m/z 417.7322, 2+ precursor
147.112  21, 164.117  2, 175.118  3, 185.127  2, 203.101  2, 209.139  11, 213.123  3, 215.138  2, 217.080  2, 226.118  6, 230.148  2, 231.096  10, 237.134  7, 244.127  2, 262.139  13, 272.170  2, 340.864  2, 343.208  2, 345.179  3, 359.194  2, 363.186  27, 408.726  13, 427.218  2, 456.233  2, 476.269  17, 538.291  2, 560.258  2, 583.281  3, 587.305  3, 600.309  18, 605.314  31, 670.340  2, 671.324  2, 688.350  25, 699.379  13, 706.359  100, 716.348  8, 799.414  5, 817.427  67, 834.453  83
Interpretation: KTEITDK
Reliability: 99%
Competing matches: none
PTMs: none
Chemical formula: C35H63N9O14
Theoretical neutral mass: 833.4494 Da
Mass error: +0.5 ppm
Bond coverage: 6 of 6
Protein: RuvB-like 1 (RUVBL1, Q9Y265)
Species: Homo sapiens
Observed mass: 833.450 Da
Order not fixed by the main ion series: none
Fragment assignments: 147.112 y1, 262.139 y2, 363.186 y3, 476.269 y4, 605.314 y5, 706.359 y6, 230.148 b2, 359.194 b3, 688.350 b6, 244.127 y2-H2O, 345.179 y3-H2O, 587.305 y5-H2O, 213.123 b2-NH3, 670.340 b6-H2O, 671.324 b6-NH3, 408.726 precursor-H2O 2+, 834.453 precursor, 203.101 internal TE-CO, 215.138 internal IT, 217.080 internal TD, 231.096 internal TE

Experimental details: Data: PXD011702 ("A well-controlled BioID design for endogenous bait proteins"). Organism(s): Homo sapiens. The sample: strain: HCT116; material: cells; treatment: doxorubicin and biotin; dose: doxorubicin 1 µM; biotin 50 µM; time: 24 h; medium: McCoy's 5A with dialyzed FBS; extract: streptavidin enrichment of biotinylated proteins. Peptides were produced with trypsin as the protease. Instrument for these spectra: Q Exactive. Where isotope peaks gave a fragment's charge, it was converted to its singly charged m/z.